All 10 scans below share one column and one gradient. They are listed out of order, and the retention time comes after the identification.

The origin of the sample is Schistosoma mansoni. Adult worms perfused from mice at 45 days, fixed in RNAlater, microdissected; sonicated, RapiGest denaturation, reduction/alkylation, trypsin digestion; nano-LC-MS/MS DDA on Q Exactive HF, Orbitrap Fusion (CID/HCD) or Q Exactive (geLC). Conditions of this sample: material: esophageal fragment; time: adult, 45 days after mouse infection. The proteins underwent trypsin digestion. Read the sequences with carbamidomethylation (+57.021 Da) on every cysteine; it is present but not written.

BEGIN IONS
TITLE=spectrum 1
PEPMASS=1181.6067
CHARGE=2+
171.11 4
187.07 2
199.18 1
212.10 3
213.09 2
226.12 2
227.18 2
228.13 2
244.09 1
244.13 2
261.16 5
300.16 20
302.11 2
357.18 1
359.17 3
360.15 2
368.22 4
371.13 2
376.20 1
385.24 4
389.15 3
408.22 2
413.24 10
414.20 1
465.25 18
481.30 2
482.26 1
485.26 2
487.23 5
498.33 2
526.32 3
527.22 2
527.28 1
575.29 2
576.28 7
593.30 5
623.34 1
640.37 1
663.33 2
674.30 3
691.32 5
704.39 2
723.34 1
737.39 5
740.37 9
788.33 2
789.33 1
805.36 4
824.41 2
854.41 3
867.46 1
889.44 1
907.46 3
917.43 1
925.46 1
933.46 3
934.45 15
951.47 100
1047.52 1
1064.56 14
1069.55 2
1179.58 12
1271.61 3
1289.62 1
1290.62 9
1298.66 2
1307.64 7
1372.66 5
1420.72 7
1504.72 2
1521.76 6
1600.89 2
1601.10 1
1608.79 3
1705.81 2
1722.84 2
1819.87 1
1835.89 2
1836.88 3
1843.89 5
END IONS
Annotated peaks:
  261.16 y2 +NK
  408.22 y3 +F
  465.25 y4 +G
  593.30 y5 +Q
  740.37 y6 +F
  854.41 y7 +N
  951.47 y8 +P
  1064.56 y9 +I
  1179.58 y10 +D
  1307.64 y11 +Q
  1420.72 y12 +L
  1521.76 y13 +T
  1608.79 y14 +S
  1722.84 y15 +N
  1836.88 y16 +N
  171.11 b2 +LG
  300.16 b3 +E
  413.24 b4 +L
  526.32 b5 +L
  640.37 b6 +N
  1298.66 b12
  244.13 y2-NH3
  576.28 y5-NH3
  723.34 y6-NH3
  934.45 y8-NH3
  1047.52 y9-NH3
  1289.62 y11-H2O
  1290.62 y11-NH3
  1705.81 y15-NH3
  1819.87 y16-NH3
  623.34 b6-NH3
  737.39 b7-NH3
  824.41 b8-NH3
  925.46 b9-NH3
  385.24 a4
  498.33 a5
  187.07 int(GE)
  199.18 int(LL-CO)
  212.10 int(PN)
  227.18 int(LL)
  228.13 int(LN)
  244.09 int(QD)
  357.18 int(LQD)
  359.17 int(PNF)
  487.23 int(PNFQ)
  691.32 int(PNFQGF)
Leading candidate: LGELLNNSTLQDIPNFQGFNK (almost certain, 99%)
Further peaks fit a co-eluting peptide: WDSMPDFLTSDTTYGSLSNVK, 2+, precursor 1182.54. Ions: b2 302.11, b3 389.15, y7 704.39, y8 867.46, y10 1069.55, y12 1271.61, y13 1372.66
Eluted at 71.2 min

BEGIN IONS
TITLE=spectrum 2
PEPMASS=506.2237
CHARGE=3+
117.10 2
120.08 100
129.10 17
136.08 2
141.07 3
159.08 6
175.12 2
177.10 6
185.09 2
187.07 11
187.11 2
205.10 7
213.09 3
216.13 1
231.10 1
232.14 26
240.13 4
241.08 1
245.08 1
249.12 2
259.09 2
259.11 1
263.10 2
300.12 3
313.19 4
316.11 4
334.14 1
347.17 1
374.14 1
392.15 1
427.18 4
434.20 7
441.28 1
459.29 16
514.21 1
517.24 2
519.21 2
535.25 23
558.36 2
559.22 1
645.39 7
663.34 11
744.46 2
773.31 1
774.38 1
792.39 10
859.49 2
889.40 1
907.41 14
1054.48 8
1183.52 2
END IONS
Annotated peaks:
  175.12 y1 +R
  232.14 y2 +G
  347.17 y3 +D
  434.20 y4 +S
  535.25 y5 +T
  663.34 y6 +K
  792.39 y7 +E
  907.41 y8 +D
  1054.48 y9 +F
  1183.52 y10 +E
  205.10 b2 +FG
  334.14 b3 +E
  517.24 y5-H2O
  774.38 y7-H2O
  889.40 y8-H2O
  177.10 a2
  159.08 int(GE-CO)
  187.07 int(GE)
  231.10 int(EE-CO)
  241.08 int(EE-H2O)
  245.08 int(DE)
  259.09 int(EE)
  263.10 int(FD)
  316.11 int(GEE)
  374.14 int(EFD-H2O)
  392.15 int(EFD)
  120.08 imm(F)
Leading candidate: FGEEFDEKTSDGR (almost certain, 99%)
Eluted at 31.9 min

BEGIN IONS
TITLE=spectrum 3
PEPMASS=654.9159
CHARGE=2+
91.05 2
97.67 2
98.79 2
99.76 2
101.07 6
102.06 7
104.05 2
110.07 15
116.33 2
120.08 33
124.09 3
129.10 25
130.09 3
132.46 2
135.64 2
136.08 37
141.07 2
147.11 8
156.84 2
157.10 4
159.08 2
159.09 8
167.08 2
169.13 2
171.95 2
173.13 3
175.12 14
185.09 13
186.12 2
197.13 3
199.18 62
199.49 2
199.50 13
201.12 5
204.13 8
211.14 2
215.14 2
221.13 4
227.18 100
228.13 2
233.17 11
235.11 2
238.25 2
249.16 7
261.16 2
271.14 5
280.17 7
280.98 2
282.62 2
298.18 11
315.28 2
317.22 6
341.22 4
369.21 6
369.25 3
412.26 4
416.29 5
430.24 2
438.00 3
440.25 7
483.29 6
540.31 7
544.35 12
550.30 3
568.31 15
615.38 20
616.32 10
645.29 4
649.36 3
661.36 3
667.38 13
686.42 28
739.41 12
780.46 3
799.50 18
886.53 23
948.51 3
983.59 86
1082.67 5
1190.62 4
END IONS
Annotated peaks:
  147.11 y1 +K
  204.13 y2 +G
  317.22 y3 +I
  416.29 y4 +V
  544.35 y6 +GA
  615.38 y7 +A
  686.42 y8 +A
  799.50 y9 +I
  886.53 y10 +S
  983.59 y11 +P
  1082.67 y12 +V
  227.18 b2 +IL
  129.10 y1-H2O
  130.09 y1-NH3
  186.12 y2-H2O
  483.29 y11-H2O^2
  199.18 a2
  157.10 int(PS-CO)
  167.08 int(PS-H2O)
  169.13 int(VP-CO)
  173.13 int(SI-CO)
  185.09 int(PS)
  197.13 int(VP)
  201.12 int(SI)
  228.13 int(GAV)
  271.14 int(AAGA)
  280.17 int(PSI-H2O)
  298.18 int(PSI)
  341.22 int(GAVI)
  369.21 int(PSIA)
  440.25 int(PSIAA)
Leading candidate: ILVPSIAAGAVIGK (almost certain, 99%)
Eluted at 59.7 min

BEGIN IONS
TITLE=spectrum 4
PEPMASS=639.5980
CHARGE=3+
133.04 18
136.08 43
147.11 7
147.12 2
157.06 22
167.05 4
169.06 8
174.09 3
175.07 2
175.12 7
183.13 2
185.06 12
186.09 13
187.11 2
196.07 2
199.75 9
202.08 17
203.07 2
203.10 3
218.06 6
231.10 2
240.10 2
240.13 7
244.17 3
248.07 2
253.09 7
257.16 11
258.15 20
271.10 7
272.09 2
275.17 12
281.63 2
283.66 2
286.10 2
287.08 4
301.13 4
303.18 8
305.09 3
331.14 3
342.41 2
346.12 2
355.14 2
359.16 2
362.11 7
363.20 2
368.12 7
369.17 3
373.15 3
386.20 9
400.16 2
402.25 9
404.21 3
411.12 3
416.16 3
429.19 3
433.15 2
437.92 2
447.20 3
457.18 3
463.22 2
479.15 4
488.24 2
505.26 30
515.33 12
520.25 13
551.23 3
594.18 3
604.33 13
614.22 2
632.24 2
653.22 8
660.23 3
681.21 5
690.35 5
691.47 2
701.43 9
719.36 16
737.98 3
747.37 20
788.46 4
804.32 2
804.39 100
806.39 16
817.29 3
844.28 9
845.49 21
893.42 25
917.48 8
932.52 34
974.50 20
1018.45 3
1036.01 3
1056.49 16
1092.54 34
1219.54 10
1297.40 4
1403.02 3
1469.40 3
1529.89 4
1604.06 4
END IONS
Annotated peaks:
  147.11 y1 +K
  275.17 y2 +Q
  404.21 y3 +E
  505.26 y4 +T
  604.33 y5 +V
  719.36 y6 +D
  806.39 y7 +S
  893.42 y8 +S
  1056.49 y9 +Y
  1219.54 y10 +Y
  202.08 b2 +SN
  257.16 y2-H2O
  258.15 y2-NH3
  386.20 y3-H2O
  488.24 y4-NH3
  185.06 b2-NH3
  681.21 b6-NH3
  844.28 b7-NH3
  174.09 a2
  359.16 int(TEQ)
  368.12 int(DDH)
  416.16 int(DHY)
  551.23 int(HYYS)
  136.08 imm(Y)
Leading candidate: SNEDDHYYSSDVTEQK (almost certain, 99%)
Eluted at 27.3 min

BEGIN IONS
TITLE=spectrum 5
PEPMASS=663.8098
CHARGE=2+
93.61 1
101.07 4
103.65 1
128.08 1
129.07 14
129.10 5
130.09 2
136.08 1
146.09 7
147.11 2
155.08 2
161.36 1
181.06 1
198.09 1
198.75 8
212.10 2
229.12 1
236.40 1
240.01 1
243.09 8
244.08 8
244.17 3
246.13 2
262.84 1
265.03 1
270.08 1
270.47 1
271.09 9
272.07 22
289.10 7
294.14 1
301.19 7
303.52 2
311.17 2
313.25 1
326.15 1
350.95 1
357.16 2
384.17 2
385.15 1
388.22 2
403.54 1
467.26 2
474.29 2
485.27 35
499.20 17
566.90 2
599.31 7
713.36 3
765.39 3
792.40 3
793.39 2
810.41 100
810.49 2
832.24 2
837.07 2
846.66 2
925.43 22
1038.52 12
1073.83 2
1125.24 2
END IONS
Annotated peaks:
  147.11 y1 +K
  244.17 y2 +P
  301.19 y3 +G
  388.22 y4 +S
  485.27 y5 +P
  599.31 y6 +N
  713.36 y7 +N
  810.41 y8 +P
  925.43 y9 +D
  1038.52 y10 +I
  289.10 b2 +QC
  129.10 y1-H2O
  130.09 y1-NH3
  467.26 y5-H2O
  792.40 y8-H2O
  793.39 y8-NH3
  271.09 b2-H2O
  272.07 b2-NH3
  384.17 b3-H2O
  385.15 b3-NH3
  499.20 b4-H2O
  101.07 a1
  155.08 int(GP)
  212.10 int(PN)
  229.12 int(ID)
  326.15 int(PNN)
Leading candidate: QCIDPNNPSGPK (almost certain, 99%)
Eluted at 24.1 min

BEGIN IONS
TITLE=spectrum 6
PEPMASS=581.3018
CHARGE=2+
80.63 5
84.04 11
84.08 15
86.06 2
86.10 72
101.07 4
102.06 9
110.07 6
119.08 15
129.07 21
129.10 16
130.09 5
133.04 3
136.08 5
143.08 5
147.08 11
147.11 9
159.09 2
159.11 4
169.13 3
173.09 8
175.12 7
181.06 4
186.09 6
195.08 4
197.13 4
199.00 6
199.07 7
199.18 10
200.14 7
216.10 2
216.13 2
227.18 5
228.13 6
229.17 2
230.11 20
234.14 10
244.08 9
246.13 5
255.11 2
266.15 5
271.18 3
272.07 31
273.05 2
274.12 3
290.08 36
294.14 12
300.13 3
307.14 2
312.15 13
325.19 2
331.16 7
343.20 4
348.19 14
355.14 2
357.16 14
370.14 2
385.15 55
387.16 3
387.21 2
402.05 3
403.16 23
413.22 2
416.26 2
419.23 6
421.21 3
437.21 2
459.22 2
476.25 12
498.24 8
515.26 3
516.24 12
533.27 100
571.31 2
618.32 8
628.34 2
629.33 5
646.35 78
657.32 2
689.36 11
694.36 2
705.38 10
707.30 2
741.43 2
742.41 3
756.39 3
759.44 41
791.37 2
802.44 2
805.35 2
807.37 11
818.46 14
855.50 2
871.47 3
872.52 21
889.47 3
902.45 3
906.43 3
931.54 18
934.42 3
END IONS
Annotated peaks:
  147.11 y1 +K
  234.14 y2 +S
  348.19 y3 +N
  419.23 y4 +A
  476.25 y5 +G
  533.27 y6 +G
  646.35 y7 +I
  759.44 y8 +L
  872.52 y9 +L
  290.08 b2 +EC
  403.16 b3 +L
  516.24 b4 +L
  629.33 b5 +I
  129.10 y1-H2O
  130.09 y1-NH3
  216.13 y2-H2O
  331.16 y3-NH3
  459.22 y5-NH3
  230.11 y5-NH3^2
  515.26 y6-H2O
  628.34 y7-H2O
  741.43 y8-H2O
  742.41 y8-NH3
  855.50 y9-NH3
  272.07 b2-H2O
  385.15 b3-H2O
  498.24 b4-H2O
  102.06 a1
  101.07 int(GA-CO)
  129.07 int(GA)
  186.09 int(AN)
  199.18 int(LL-CO)
  227.18 int(LL)
  228.13 int(IGG)
  246.13 int(CL-CO)
  274.12 int(CL)
  300.13 int(GGAN)
  387.21 int(CLL)
  84.04 imm(E-H2O)
  84.08 imm(K-NH3)
  86.10 imm(L/I)
  133.04 imm(C(cam))
Leading candidate: ECLLIGGANSK (almost certain, 99%)
Eluted at 37.8 min

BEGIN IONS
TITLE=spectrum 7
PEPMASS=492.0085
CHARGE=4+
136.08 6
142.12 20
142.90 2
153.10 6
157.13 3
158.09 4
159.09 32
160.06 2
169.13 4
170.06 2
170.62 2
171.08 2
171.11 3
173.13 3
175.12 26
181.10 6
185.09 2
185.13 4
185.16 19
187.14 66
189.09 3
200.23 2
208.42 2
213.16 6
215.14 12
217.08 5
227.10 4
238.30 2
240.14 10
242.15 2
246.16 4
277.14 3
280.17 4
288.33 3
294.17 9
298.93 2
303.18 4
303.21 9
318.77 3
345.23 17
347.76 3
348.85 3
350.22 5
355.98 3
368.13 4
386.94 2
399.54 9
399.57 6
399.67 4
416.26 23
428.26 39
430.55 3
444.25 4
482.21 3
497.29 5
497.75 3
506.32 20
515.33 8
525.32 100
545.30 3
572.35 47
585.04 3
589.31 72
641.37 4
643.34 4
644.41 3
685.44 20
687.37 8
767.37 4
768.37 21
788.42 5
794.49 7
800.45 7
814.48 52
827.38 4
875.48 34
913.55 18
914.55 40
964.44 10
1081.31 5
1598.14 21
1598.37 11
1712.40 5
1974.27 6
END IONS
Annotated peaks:
  175.12 y1 +R
  246.16 y2 +A
  345.23 y3 +V
  589.31 y5 +PM[+15.9949]
  213.16 b2 +VL
  350.22 b3 +H
  506.32 b4 +R
  875.48 b8
  158.09 y1-NH3
  428.26 y4-CH4SO
  525.32 y5-CH4SO
  185.16 a2
  159.09 imm(W)
Leading candidate: VLHRPSGQWDTVPM[+15.9949]VAR (almost certain, 99%)
Eluted at 40.0 min

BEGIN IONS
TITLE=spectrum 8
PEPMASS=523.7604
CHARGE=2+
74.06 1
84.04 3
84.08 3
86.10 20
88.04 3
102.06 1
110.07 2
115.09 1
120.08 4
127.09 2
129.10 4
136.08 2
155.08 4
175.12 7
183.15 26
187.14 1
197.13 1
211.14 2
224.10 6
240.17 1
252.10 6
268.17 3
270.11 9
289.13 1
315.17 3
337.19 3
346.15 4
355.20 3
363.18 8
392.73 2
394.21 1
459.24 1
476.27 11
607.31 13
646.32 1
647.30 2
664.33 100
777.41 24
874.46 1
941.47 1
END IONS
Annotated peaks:
  175.12 y1 +R
  363.18 y3 +GM
  476.27 y4 +I
  607.31 y5 +M
  664.33 y6 +G
  777.41 y7 +I
  874.46 y8 +P
  270.11 b3 +DGP
  289.13 y2-NH3
  346.15 y3-NH3
  459.24 y4-NH3
  647.30 y6-NH3
  252.10 b3-H2O
  88.04 a1
  127.09 int(GP-CO)
  155.08 int(GP)
  183.15 int(PI-CO)
  211.14 int(PI)
  268.17 int(GPI)
  86.10 imm(L/I)
Leading candidate: DGPIGMIGMR (almost certain, 99%)
Eluted at 52.7 min

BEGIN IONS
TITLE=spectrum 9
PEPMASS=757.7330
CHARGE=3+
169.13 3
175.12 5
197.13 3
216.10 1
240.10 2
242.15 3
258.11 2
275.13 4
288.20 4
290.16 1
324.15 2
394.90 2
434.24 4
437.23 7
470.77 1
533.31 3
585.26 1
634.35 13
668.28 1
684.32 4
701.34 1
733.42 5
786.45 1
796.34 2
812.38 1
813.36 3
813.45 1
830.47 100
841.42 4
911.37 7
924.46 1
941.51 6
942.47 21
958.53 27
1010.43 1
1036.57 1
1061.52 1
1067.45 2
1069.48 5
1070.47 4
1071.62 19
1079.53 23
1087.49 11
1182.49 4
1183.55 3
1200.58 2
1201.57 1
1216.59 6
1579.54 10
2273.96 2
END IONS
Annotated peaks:
  175.12 y1 +R
  434.24 y4 +TTG
  533.31 y5 +V
  634.35 y6 +T
  733.42 y7 +V
  830.47 y8 +P
  958.53 y9 +Q
  1071.62 y10 +I
  216.10 b2 +QS
  701.34 b6
  1087.49 b9 +EQE
  1200.58 b10 +I
  813.45 y8-NH3
  941.51 y9-NH3
  470.77 y9-H2O^2
  585.26 b5-NH3
  684.32 b6-NH3
  812.38 b7-H2O
  813.36 b7-NH3
  1069.48 b9-H2O
  1070.47 b9-NH3
  1183.55 b10-NH3
  169.13 int(PV-CO)
  197.13 int(PV)
  240.10 int(EQ-H2O)
  242.15 int(IQ)
  258.11 int(EQ)
Leading candidate: QSEKEVEQEIIQPVTVTTGR (almost certain, 99%)
Eluted at 48.0 min

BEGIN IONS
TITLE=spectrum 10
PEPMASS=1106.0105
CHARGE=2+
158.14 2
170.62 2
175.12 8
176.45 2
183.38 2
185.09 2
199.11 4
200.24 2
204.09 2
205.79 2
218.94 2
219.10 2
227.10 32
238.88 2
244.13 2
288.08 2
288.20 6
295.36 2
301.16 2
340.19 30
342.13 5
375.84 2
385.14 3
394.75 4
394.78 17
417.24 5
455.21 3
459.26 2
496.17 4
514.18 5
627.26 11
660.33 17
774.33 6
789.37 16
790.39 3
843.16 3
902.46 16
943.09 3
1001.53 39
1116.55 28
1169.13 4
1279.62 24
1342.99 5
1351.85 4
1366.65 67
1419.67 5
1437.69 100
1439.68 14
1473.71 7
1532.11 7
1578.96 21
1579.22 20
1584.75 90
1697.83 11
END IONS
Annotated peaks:
  175.12 y1 +R
  288.20 y2 +L
  417.24 y3 +E
  660.33 y5 +NE
  789.37 y6 +E
  902.46 y7 +L
  1001.53 y8 +V
  1116.55 y9 +D
  1279.62 y10 +Y
  1366.65 y11 +S
  1437.69 y12 +A
  1584.75 y13 +F
  1697.83 y14 +L
  288.08 b3 +GDD
  385.14 b4 +P
  514.18 b5 +E
  627.26 b6 +L
  774.33 b7 +F
  1419.67 y12-H2O
  496.17 b5-H2O
  199.11 int(PE-CO)
  227.10 int(PE)
  340.19 int(PEL)
  342.13 int(DPE)
  455.21 int(DPEL)
Leading candidate: GDDPELFASYDVLENEELR (almost certain, 99%)
Eluted at 70.2 min